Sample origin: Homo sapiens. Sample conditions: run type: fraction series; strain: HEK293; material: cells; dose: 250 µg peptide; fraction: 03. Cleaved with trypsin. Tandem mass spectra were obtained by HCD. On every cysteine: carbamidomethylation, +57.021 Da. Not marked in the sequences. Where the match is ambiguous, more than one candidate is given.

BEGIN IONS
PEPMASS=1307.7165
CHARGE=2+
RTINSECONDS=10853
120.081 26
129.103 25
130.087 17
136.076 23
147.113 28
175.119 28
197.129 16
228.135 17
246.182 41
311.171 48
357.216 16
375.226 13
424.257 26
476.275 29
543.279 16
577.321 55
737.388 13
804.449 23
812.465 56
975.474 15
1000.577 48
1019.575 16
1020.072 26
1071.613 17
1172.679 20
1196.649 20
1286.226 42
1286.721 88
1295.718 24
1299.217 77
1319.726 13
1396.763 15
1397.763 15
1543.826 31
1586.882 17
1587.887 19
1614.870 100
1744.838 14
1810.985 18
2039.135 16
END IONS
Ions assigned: y1 +K 147.113, y2 +V 246.182, y3 +E 375.226, y4 +T 476.275, y5 +T 577.321, y7 +NI 804.449, y9 +PV 1000.577, y10 +A 1071.613, y12 +TF 1319.726, b5 543.279, b7 +LR 812.465, b11 1196.649, b12 +V 1295.718, b13 +T 1396.763, b14 +F 1543.826, b15 +A 1614.870, b17 +PV 1810.985, y1-H2O 129.103, y1-NH3 130.087, y3-H2O 357.216, a15 1586.882, parent-NH3(2+) 1299.217, int. PV 197.129, int. NI 228.135, int. PVN 311.171, int. PVNI 424.257, imm F 120.081, b13 isotope 1397.763, a15 isotope 1587.887
Best match: [Carbamyl]-VETGILRPGMVVTFAPVNITTEVK
Assignment confidence: firm
PTMs: carbamylation on the N-terminus
Chemical formula: C117H196N30O35S
Precursor mass error: -0.6 ppm
Species: Homo sapiens